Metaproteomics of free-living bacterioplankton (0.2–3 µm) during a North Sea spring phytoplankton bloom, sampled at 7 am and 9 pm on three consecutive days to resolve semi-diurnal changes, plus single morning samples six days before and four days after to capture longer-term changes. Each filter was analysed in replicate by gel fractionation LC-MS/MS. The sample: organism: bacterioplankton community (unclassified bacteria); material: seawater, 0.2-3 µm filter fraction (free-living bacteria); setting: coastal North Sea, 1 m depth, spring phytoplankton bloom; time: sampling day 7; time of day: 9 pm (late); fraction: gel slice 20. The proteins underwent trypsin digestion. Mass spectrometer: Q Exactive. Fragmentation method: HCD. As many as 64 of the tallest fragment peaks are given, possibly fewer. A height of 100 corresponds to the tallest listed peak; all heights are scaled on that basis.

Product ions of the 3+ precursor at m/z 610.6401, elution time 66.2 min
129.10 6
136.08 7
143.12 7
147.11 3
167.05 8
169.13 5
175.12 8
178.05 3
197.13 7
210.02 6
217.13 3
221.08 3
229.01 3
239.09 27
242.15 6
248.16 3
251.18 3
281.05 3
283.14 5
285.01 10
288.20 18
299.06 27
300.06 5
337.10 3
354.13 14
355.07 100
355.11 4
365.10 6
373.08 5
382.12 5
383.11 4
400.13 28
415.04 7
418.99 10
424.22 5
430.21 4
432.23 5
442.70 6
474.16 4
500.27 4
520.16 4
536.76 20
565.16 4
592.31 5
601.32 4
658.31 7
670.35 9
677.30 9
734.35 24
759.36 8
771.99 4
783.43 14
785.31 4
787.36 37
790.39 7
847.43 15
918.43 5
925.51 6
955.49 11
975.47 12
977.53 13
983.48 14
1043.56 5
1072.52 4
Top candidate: GIDRDTEPVLSM[+15.9949]RPLD
Conf.: fairly confident, 90%
PTMs: oxidation on M12
Elemental formula: C76H128N22O28S
Calculated mass: 1828.8989 Da
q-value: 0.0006
Neutral mass: 1828.898 Da
Assigned peaks: 500.27 -> y(4), 734.35 -> y(6), 847.43 -> y(7), 424.22 -> y(7)++, 1043.56 -> y(9), 658.31 -> b(6), 787.36 -> b(7), 442.70 -> b(8)++, 983.48 -> b(9), 592.31 -> b(11)++, 670.35 -> y(6)-CH4SO, 783.43 -> y(7)-CH4SO, 143.12 -> a(2), 759.36 -> a(7), 955.49 -> a(9)